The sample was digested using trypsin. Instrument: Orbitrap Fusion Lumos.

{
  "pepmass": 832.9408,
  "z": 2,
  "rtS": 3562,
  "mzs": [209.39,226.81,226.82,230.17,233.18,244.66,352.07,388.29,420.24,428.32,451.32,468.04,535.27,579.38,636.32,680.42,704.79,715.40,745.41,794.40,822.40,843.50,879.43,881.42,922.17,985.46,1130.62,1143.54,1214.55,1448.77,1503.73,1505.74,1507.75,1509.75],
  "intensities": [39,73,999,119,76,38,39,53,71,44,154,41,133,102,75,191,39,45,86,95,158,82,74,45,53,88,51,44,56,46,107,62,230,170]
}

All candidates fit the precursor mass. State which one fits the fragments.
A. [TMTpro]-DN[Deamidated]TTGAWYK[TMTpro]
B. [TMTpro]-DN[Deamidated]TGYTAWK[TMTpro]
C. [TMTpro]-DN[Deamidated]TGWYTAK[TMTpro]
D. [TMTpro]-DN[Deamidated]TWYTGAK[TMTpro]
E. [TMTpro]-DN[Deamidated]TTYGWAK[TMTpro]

D

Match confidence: very high
Fragment assignments:
y1: 451.32
y3: 579.38
y4: 680.42
y5: 843.50
y7: 1130.62
b1: 420.24
b2: 535.27
b3: 636.32
b4: 822.40
b5: 985.46
b7: 1143.54
b8: 1214.55
a4: 794.40